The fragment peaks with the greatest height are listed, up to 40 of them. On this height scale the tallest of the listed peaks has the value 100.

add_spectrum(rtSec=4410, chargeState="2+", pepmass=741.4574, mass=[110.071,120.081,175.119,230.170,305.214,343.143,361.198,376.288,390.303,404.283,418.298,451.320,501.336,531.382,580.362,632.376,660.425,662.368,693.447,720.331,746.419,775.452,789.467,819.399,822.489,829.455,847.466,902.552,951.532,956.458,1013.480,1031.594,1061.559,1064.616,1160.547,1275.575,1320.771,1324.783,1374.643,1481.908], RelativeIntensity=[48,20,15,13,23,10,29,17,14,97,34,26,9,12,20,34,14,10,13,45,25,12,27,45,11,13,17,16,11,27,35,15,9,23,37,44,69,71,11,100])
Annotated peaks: y1 at 451.320; y2 at 580.362; y3 at 693.447; y4 at 822.489; y5 at 951.532; y6 at 1064.616; b1 at 418.298; b2 at 531.382; b3 at 660.425; b4 at 789.467; b5 at 902.552; b6 at 1031.594; a1 at 390.303; precursor at 1481.908; intact tag at 305.214
Peptide call: [TMTpro]-ILEELEK[TMTpro] (0.35); or [TMTpro]-ILEEIEK[TMTpro] (0.30); or [TMTpro]-LLEEIEK[TMTpro] (0.30)
I/L variants: identical fragment masses.
Likely co-fragmented peptide: [TMTpro]-VPMNTVDFGHVTEEWR, charge 3, m/z 741.04; its peaks: y1 at 175.119; y2 at 361.198; b2 at 501.336; b3 at 632.376; y5 at 720.331; b4 at 746.419; y6 at 819.399; b5 at 847.466; y7 at 956.458; y8 at 1013.480; b7 at 1061.559; y9 at 1160.547; y10 at 1275.575; y11 at 1374.643

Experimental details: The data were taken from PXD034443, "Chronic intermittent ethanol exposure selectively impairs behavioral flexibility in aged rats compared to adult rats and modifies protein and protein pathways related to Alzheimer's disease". The sample derives from Rattus norvegicus. Sample details: material: hippocampus; time: aged (70 weeks old at start); tmt mix: ethanol gavage and water gavage rats; fraction: 24. Protease for the digest: trypsin. These spectra were measured on Q Exactive HF.